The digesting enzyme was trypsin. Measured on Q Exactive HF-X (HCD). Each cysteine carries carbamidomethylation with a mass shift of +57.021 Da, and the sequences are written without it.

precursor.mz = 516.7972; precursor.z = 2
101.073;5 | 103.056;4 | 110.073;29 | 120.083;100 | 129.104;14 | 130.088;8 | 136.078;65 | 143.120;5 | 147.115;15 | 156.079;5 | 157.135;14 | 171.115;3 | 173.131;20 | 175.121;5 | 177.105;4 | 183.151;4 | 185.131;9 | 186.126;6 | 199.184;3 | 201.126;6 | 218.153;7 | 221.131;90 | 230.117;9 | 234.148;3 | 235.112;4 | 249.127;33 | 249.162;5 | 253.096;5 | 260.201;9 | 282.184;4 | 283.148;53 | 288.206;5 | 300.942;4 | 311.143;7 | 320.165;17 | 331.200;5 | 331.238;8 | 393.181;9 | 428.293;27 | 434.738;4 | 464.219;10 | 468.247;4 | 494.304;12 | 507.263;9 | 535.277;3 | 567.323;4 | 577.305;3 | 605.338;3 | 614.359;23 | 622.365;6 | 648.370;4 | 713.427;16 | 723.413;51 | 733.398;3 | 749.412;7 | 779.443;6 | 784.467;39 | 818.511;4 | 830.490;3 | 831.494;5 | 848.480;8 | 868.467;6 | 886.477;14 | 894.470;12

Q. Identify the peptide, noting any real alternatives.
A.
  TFAVGEPIAK | 99%

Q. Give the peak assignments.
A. 147.115 y1, 218.153 y2, 331.238 y3, 428.293 y4, 614.359 y6, 713.427 y7, 784.467 y8, 249.127 b2, 320.165 b3, 886.477 b9, 129.104 y1-H2O, 130.088 y1-NH3, 201.126 y2-NH3, 868.467 b9-H2O, 221.131 a2, 143.120 int. AV-CO, 157.135 int. IA-CO, 171.115 int. AV, 185.131 int. IA, 282.184 int. PIA, 120.083 imm. F